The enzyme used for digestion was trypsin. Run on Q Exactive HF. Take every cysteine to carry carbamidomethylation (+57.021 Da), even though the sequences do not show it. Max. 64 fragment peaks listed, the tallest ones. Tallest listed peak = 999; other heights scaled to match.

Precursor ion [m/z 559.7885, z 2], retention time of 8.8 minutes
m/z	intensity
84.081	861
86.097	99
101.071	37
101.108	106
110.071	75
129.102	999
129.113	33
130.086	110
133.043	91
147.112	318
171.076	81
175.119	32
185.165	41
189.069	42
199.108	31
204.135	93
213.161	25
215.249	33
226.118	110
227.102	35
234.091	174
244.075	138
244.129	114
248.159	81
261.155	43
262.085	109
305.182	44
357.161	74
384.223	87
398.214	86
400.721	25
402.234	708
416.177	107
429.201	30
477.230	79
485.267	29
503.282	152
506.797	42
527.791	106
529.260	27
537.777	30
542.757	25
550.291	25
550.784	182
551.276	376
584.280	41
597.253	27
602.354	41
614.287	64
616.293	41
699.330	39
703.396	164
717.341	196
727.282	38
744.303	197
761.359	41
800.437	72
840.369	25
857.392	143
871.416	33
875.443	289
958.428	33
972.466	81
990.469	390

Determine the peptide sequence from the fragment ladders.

Charge 2+ and m/z 559.7885 put the neutral mass of the precursor at 1117.562 Da.

Series: y; read from: C-terminus; start: water plus a proton (19.018):
y1 147.112: +128.094 = K
y2 248.159: +101.047 = T
y3 305.182: +57.023 = G
y4 402.234: +97.052 = P
y5 503.282: +101.048 = T
y6 602.354: +99.072 = V
y7 703.396: +101.042 = T
y9 875.443: +172.047 = a gap that fits D + G (order open)
y10 990.469: +115.026 = D
From: last y ion; to: whole peptide (MH+); difference: 128.10 = K

From a start of one proton (1.007), the b ions read from the N-terminal end:
b2 244.129: +243.122 = a gap that fits D + K, or R + S (order open)
b4 416.177: +172.048 = a gap that fits D + G (order open)
b6 616.293: +200.116 = a gap that fits L/I + S, or T + V (order open)
b7 717.341: +101.048 = T
b9 871.416: +154.075 = a gap that fits G + P (order open)
b10 972.466: +101.050 = T
Delta (MH+ - H2O - last b): 128.09 = K

These steps get as far as KD<172.048>TVTPGTK, leaving the gaps open.

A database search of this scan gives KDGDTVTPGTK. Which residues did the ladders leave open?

- GD: calculated 172.048, observed 172.048
Total: 1117.562 Da calculated, 1117.562 Da from the precursor.

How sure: secure
Fragment ions:
147.112: y1
248.159: y2
305.182: y3
402.234: y4
503.282: y5
602.354: y6
703.396: y7
875.443: y9
990.469: y10
244.129: b2
416.177: b4
616.293: b6
717.341: b7
871.416: b9
972.466: b10
129.102: y1-H2O
130.086: y1-NH3
384.223: y4-H2O
485.267: y5-H2O
226.118: b2-H2O
227.102: b2-NH3
699.330: b7-H2O
101.108: a1
550.784: p-H2O^2
551.276: p-NH3^2
199.108: int. TP
84.081: immonium K-NH3